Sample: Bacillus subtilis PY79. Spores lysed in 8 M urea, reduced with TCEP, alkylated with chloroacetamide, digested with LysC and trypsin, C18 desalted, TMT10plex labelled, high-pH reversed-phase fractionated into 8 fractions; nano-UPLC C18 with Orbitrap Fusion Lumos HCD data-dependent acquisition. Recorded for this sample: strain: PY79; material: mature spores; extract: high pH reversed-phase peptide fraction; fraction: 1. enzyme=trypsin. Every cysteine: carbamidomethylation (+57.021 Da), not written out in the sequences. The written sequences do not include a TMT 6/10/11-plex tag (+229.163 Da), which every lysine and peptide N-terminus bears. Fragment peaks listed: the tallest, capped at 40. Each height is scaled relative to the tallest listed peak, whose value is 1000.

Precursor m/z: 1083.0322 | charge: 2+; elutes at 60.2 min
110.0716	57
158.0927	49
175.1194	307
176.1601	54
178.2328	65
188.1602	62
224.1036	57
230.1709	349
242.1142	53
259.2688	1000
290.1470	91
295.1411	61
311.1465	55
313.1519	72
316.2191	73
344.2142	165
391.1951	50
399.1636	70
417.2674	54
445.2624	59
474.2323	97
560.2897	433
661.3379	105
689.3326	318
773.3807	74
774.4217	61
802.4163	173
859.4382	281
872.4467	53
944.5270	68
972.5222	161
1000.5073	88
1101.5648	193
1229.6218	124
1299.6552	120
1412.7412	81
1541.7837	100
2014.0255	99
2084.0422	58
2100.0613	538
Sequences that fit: {"NTDELGLEQVGIEM(ox)TDR": 0.99}
Modified residues: oxidation on M14
Elemental formula: C86[13C]4H150N23[15N]O35S
Mass error: -1.0 ppm
Share of listed intensity explained: 62%
Cleavages seen: 12 of 16
Observed mass: 2164.050 Da
Termini: one end was not made by the enzyme
Stretches of unproven order: V10-M14
Annotation: 175.1194 y1, 290.1470 y2, 391.1951 y3, 344.2142 b1, 445.2624 b2, 560.2897 b3, 689.3326 b4, 802.4163 b5, 859.4382 b6, 972.5222 b7, 1101.5648 b8, 1229.6218 b9, 158.0927 y1-NH3, 474.2323 y4-CH4SO, 773.3807 y7-CH4SO, 872.4467 y8-CH4SO, 1000.5073 y9-CH4SO, 1299.6552 y12-CH4SO, 1412.7412 y13-CH4SO, 1541.7837 y14-CH4SO, 316.2191 a1, 417.2674 a2, 661.3379 a4, 774.4217 a5, 944.5270 a7, 230.1709 cleaved tag